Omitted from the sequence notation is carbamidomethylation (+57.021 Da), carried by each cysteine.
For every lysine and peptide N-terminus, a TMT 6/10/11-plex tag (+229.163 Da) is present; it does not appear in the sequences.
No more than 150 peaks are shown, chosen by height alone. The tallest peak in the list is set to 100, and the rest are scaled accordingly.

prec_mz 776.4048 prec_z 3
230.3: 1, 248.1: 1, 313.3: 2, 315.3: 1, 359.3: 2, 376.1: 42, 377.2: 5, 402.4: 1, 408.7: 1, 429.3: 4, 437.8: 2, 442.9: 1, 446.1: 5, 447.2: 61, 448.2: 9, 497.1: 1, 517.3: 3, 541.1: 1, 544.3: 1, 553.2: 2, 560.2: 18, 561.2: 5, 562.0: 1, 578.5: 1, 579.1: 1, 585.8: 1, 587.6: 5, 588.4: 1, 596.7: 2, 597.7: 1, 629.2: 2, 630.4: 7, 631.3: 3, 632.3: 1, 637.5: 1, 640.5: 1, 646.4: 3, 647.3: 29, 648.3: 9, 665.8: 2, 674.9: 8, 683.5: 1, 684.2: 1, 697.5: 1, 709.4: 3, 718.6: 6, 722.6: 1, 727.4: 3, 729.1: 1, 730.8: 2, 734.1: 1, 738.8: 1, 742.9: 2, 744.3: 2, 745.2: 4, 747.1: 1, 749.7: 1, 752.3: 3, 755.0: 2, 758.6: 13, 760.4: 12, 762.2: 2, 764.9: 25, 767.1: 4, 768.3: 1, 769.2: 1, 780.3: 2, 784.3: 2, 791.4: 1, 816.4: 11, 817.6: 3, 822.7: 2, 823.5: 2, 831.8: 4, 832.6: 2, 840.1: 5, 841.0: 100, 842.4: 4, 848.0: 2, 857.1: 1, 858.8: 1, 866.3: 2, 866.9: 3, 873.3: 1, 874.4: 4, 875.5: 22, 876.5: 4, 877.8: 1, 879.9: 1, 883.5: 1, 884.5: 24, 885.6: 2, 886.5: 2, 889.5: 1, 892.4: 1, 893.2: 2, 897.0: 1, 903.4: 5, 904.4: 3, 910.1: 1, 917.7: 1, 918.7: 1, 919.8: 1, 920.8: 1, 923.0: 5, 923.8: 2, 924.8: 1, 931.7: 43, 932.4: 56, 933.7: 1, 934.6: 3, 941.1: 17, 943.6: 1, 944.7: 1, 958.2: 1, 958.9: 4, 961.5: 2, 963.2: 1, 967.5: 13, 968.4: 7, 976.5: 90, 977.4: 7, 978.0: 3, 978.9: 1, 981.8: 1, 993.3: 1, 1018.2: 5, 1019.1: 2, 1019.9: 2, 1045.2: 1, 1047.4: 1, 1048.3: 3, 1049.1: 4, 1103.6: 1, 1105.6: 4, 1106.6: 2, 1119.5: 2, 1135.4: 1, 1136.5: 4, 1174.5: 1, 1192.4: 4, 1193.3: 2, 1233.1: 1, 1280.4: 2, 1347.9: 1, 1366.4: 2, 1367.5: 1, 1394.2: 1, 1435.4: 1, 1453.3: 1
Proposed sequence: SAELDASDSSSSSNLSLAK
Confidence in the match: 99%
Other candidates: none in contention
PTMs: only the fixed ones; Elemental formula: C90[13C]8H165N23[15N]2O39; Theoretical neutral mass: 2326.1906 Da; Share of listed intensity explained: 65%; Backbone bonds with an ion: 12 of 18; Protein: MAP/microtubule affinity-regulating kinase 3 (Mark3, Q03141); Precursor neutral mass: 2326.193 Da; Residues the ladder does not order: S1-D5
Ions assigned: 376.1 y1; 447.2 y2; 560.2 y3; 647.3 y4; 760.4 y5; 874.4 y6; 961.5 y7; 745.2 b5; 816.4 b6; 903.4 b7; 1018.2 b8; 1192.4 b10; 596.7 b10^2; 1366.4 b12; 784.3 b14^2; 841.0 b15^2; 884.5 b16^2; 941.1 b17^2; 976.5 b18^2; 674.9 b12-H2O^2; 831.8 b15-H2O^2; 875.5 b16-H2O^2; 932.4 b17-H2O^2; 967.5 b18-H2O^2; 377.2 y1+i; 448.2 y2+i; 561.2 y3+i; 648.3 y4+i; 904.4 b7+i; 1019.1 b8+i; 1193.3 b10+i; 1367.5 b12+i

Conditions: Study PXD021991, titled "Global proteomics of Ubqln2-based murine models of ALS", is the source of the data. The study's record names Homo sapiens and Mus musculus. Sample conditions: material: hippocampus; tmt channels: Ubqln2 knockout and wild type littermates mixed; method: TMT10-plex SPS-MS3, Orbitrap Fusion; fraction: 12. enzyme=trypsin. Dissociation method: CID. Fragment masses are of low resolution, good to about 0.5 m/z.